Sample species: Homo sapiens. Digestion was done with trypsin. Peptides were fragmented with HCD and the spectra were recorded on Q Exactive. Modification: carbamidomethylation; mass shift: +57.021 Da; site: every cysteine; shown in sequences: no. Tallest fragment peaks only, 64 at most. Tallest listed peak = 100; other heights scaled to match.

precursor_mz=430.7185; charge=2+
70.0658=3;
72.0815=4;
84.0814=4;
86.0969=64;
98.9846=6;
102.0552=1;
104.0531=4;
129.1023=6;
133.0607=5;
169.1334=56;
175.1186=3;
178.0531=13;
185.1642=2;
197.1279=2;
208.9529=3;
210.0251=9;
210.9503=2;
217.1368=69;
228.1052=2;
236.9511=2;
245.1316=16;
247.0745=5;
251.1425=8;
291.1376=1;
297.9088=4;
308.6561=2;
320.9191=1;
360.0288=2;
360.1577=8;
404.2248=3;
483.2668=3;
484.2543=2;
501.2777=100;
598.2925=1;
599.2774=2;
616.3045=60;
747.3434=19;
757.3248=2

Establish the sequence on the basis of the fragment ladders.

Converting the precursor at m/z 430.7185 (2+) to neutral mass gives 859.422 Da.

y series | from C-terminus | start H2O + H+ (19.018):
y1 175.1186: +156.1008 = R
y3 404.2248: +229.1062 = a gap, perhaps Q + T
y4 501.2777: +97.0529 = P
y5 616.3045: +115.0268 = D
y6 747.3434: +131.0389 = M
Last y -> MH+ (whole peptide): 113.09 = L/I

b-ion ladder, read starting at the N-terminus, from a single proton (1.007):
b2 245.1316: +244.1243 = a gap, perhaps F + P, or L/I + M
b3 360.1577: +115.0261 = D

These steps get as far as LMDP[229.1062 Da]R, leaving the gaps open. Each L may be isoleucine.

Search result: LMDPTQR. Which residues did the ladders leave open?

229.1062: TQ, 229.106 by calculation
The peptide's calculated mass is 859.422 Da.

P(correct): 0.99
Marked peaks: 70.0658: imm P, 86.0969: imm L/I, 104.0531: imm M, 175.1186: y1+, 217.1368: a2+, 245.1316: b2+, 247.0745: internal MD, 251.1425: y4++, 308.6561: y5++, 360.1577: b3+, 404.2248: y3+, 483.2668: y4-H2O+, 484.2543: y4-NH3+, 501.2777: y4+, 598.2925: y5-H2O+, 599.2774: y5-NH3+, 616.3045: y5+, 747.3434: y6+